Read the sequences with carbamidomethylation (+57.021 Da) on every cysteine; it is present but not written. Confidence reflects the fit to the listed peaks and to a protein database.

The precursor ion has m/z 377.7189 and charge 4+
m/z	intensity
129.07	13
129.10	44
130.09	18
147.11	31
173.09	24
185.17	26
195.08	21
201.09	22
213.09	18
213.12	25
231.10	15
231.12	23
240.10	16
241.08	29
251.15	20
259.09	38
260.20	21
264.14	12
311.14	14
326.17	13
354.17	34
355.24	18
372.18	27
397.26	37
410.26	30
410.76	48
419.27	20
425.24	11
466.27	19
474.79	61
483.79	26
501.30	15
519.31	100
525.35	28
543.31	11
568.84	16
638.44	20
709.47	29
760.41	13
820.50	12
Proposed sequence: EELVAEQAIKHLK (prob. 50%); alternatively EELVAEQALKHLK (prob. 50%)
Peak labels, taking the likeliest candidate: 147.11 y1 | 260.20 y2 | 397.26 y3 | 525.35 y4 | 638.44 y5 | 709.47 y6 | 355.24 y6++ | 419.27 y7++ | 483.79 y8++ | 519.31 y9++ | 568.84 y10++ | 259.09 b2 | 372.18 b3 | 129.10 y1-H2O | 130.09 y1-NH3 | 410.76 y7-NH3++ | 474.79 y8-H2O++ | 241.08 b2-H2O | 354.17 b3-H2O | 231.10 a2 | 173.09 AE-CO internal | 201.09 AE internal | 251.15 HL internal

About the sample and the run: The specimen is from Homo sapiens. Peptides were generated by digestion with trypsin. Fragmentation by HCD.